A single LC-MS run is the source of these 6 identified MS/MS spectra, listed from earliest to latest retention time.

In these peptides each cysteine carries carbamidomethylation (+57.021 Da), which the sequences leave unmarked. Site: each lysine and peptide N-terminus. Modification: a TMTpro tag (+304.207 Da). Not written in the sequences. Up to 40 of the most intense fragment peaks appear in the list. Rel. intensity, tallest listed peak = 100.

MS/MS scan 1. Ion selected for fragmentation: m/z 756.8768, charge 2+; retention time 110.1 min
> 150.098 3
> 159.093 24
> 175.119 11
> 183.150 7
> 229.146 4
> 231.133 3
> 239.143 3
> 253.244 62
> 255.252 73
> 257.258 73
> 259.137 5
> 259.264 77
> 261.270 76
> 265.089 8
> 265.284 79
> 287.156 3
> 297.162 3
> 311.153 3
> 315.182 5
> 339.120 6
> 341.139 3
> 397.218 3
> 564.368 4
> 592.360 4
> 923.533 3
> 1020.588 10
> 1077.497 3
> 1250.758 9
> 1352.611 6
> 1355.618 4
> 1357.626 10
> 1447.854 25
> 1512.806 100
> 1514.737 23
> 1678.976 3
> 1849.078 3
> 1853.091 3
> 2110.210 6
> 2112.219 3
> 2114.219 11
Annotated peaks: y1 (175.119), y8 (1077.497), immonium W (159.093)
First choice: MWQSMCPLR
Probability: 0.90
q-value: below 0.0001; Residues whose order the peaks leave open: W2-L8

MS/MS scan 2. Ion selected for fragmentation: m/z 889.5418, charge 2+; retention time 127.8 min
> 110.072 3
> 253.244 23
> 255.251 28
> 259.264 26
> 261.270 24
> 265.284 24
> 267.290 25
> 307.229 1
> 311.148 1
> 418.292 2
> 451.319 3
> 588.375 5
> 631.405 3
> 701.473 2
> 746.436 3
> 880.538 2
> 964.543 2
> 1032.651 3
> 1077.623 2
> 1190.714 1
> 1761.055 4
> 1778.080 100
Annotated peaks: y1 (451.319), y2 (588.375), y3 (701.473), y6 (1032.651), b1 (418.292), b3 (631.405), b4 (746.436), b6 (964.543), b7 (1077.623), b8 (1190.714), precursor-H2O^2 (880.538), precursor (1778.080), immonium H (110.072)
First choice: LNVDFALIHK
Probability: 0.90
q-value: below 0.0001; Residues whose order the peaks leave open: N2-V3, F5-A6

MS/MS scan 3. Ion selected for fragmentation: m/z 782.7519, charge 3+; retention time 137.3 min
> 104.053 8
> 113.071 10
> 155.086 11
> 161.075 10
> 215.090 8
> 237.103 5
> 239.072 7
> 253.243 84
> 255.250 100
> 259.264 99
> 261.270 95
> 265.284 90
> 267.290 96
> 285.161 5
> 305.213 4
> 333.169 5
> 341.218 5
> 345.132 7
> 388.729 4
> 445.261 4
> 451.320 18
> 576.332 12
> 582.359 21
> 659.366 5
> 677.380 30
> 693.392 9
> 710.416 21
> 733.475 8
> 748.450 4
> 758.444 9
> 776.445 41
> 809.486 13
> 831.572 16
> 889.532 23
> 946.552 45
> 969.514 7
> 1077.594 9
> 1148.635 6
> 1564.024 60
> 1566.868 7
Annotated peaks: y1 (451.320), y2 (582.359), y3 (710.416), y4 (809.486), y5 (969.514), b3 (576.332), b4 (677.380), b5 (776.445), b6 (889.532), b7 (946.552), b8 (1077.594), b9 (1148.635), y3-NH3 (693.392), b4-H2O (659.366), b5-H2O (758.444), a5 (748.450), immonium M (104.053), intact tag (305.213)
First choice: VGDTVLGMATQCVQMK
Probability: 0.99
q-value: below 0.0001; Residues whose order the peaks leave open: V1-D3, T10-Q11

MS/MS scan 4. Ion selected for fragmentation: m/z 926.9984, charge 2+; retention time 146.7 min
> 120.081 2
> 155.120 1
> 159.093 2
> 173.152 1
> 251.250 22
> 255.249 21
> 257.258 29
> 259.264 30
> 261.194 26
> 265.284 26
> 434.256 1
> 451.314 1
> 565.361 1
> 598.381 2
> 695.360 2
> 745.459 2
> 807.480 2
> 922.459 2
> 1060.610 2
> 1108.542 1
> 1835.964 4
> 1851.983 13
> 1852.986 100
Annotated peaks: y1 (451.314), y2 (598.381), y3 (745.459), b1 (434.256), b5 (922.459), b6 (1108.542), precursor (1852.986), immonium F (120.081), immonium W (159.093)
First choice: ETCLNWFFK
Probability: 0.90
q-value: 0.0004; Residues whose order the peaks leave open: T2-N5

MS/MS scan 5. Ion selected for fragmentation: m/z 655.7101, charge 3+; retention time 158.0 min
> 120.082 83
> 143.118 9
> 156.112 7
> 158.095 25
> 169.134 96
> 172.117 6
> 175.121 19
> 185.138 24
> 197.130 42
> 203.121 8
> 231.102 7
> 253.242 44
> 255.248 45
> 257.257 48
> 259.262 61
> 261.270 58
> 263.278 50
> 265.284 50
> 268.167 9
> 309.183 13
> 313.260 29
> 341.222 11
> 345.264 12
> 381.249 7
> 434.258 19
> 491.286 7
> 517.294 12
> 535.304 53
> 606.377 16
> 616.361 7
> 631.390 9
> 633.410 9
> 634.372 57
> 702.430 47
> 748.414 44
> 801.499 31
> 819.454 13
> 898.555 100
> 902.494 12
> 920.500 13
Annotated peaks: y1 (175.121), y5 (631.390), y6 (702.430), y7 (801.499), y8 (898.555), b1 (434.258), b2 (535.304), b3 (634.372), b4 (748.414), b5 (819.454), b6 (920.500), y1-NH3 (158.095), b2-H2O (517.294), b3-H2O (616.361), b6-H2O (902.494), a3 (606.377), int(PV-CO) (169.134), int(PV) (197.130), int(PVA) (268.167), int(PVAI) (381.249), immonium F (120.082)
First choice: ETVNATFPVAIVMLR
Probability: 0.99
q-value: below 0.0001; Residues whose order the peaks leave open: I11-L14

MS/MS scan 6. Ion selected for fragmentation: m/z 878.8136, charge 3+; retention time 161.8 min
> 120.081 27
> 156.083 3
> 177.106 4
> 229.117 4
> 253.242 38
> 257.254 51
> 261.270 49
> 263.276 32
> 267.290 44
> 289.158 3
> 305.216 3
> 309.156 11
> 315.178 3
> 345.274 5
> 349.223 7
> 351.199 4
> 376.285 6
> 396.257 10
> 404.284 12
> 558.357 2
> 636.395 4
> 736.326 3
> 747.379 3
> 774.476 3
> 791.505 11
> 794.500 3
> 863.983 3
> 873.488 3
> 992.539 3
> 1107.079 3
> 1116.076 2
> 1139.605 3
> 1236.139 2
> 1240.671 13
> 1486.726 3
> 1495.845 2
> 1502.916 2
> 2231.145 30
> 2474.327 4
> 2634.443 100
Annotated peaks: y4 (791.505), y4^2 (396.257), y10 (1495.845), b1 (404.284), b3 (558.357), b7 (992.539), b8 (1139.605), y4-NH3 (774.476), y17-H2O^2 (1107.079), a1 (376.285), precursor (2634.443), immonium F (120.081), intact tag (305.216)
First choice: VPGFGETFSLEFLDPSKR
Probability: 0.90
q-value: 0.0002; Protein: Lysosomal phospholipase A and acyltransferase (Pla2g15, G3HKV9); Residues: 115-132; Residues whose order the peaks leave open: P2-G3, F4-T7, S9-D14, P15-R18

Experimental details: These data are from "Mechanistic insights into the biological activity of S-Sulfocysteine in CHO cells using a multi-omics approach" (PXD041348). organism=Cricetulus griseus. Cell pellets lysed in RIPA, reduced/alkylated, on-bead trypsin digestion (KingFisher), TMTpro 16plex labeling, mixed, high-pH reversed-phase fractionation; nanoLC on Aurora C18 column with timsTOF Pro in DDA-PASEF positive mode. Recorded for this sample: run type: fraction series; strain: CHO-K1 GS; material: cells; extract: tryptic peptides, high pH reversed-phase fraction; fraction: fraction 4. The peptides come from proteins digested with trypsin. Acquisition instrument: timsTOF Pro.